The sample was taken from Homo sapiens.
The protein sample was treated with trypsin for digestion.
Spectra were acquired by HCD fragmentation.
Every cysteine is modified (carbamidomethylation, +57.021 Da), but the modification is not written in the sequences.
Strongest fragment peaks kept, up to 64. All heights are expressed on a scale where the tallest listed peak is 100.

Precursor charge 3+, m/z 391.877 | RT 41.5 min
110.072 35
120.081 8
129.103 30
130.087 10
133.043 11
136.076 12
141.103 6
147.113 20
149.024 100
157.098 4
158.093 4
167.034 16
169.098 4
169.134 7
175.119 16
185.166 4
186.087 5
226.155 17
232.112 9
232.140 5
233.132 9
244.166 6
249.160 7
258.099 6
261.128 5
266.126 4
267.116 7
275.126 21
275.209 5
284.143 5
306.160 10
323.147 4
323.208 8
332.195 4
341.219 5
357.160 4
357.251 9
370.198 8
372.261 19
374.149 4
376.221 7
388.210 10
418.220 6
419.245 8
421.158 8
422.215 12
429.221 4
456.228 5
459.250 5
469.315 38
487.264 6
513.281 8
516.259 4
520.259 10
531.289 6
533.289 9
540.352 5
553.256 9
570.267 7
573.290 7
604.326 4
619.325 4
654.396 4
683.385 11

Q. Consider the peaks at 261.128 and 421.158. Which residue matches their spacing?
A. gap=160.030; residue=cysteine (C) with carbamidomethylation; residue mass=160.031

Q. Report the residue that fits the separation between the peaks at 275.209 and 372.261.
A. A residue mass of 97.053, that of proline (P), matches the observed gap of 97.052.

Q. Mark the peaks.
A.
147.11,y1 +K
275.21,y2 +K
372.26,y3 +P
469.32,y4 +P
540.35,y5 +A
654.40,y6 +N
261.13,b2 +M(ox)L
421.16,b3 +C
129.10,y1-H2O
130.09,y1-NH3
357.16,b3-CH4SO
456.23,b4-CH4SO
233.13,a2
133.04,imm. C(cam)

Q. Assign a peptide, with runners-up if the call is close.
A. M(ox)LCVNAPPKK, probability 0.99

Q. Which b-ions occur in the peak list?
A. b2 and b3.

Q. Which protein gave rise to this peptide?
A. Protein FAM98A (FAM98A, Q8NCA5), residues 124 to 133.